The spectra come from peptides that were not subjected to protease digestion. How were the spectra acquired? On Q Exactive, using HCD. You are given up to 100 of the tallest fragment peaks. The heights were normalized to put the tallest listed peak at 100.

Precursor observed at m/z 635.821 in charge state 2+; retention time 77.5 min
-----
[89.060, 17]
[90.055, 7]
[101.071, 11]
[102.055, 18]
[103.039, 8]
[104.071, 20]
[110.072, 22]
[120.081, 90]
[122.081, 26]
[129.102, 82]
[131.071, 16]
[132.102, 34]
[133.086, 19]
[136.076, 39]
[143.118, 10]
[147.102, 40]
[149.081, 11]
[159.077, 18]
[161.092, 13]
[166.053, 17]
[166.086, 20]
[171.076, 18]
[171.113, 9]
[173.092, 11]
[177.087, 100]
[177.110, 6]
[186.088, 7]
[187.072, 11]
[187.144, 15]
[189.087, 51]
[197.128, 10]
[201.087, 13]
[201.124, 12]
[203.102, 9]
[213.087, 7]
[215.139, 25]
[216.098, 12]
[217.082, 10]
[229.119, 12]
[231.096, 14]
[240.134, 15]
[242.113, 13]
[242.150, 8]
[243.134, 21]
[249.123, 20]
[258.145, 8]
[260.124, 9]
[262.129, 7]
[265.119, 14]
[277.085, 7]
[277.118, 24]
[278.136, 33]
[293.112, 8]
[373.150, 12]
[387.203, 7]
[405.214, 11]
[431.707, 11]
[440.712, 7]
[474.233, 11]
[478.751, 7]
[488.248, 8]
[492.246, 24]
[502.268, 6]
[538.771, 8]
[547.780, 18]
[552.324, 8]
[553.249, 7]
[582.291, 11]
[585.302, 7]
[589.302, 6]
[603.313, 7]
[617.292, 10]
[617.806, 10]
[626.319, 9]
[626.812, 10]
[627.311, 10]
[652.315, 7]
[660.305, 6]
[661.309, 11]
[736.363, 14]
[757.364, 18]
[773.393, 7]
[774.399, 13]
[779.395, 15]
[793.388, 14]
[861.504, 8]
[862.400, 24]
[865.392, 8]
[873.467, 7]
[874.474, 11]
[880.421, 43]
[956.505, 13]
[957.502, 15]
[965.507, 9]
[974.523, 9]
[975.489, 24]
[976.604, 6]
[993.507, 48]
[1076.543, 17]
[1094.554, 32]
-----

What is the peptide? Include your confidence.
KEFSPFGSITSA
Confidence: confident, 99%

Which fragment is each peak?
90.055 (y1+), 177.087 (y2+), 278.136 (y3+), 779.395 (y8+), 258.145 (b2+), 405.214 (b3+), 492.246 (b4+), 589.302 (b5+), 736.363 (b6+), 793.388 (b7+), 880.421 (b8+), 440.712 (b8++), 993.507 (b9+), 1094.554 (b10+), 547.780 (b10++), 159.077 (y2-H2O+), 260.124 (y3-H2O+), 240.134 (b2-H2O+), 387.203 (b3-H2O+), 474.233 (b4-H2O+), 431.707 (b8-H2O++), 975.489 (b9-H2O+), 488.248 (b9-H2O++), 1076.543 (b10-H2O+), 538.771 (b10-H2O++), 582.291 (b11-H2O++), 965.507 (a9+), 626.812 (p-H2O++), 627.311 (p-NH3++), 502.268 (internal PFGSI), 603.313 (internal PFGSIT), 102.055 (imm E), 120.081 (imm F)

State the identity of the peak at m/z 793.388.
The identity of the m/z 793.388 peak is b7+: the first 7 residues (KEFSPFG), charge 1+.

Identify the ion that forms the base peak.
m/z 177.087 represents y2+, namely the last 2 residues (SA), charge 1+.

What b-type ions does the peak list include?
b2, b3, b4, b5, b6, b7, b8, b9 and b10.

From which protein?
Polyadenylate-binding protein 4 (PABPC4, Q13310), residues 312 to 323.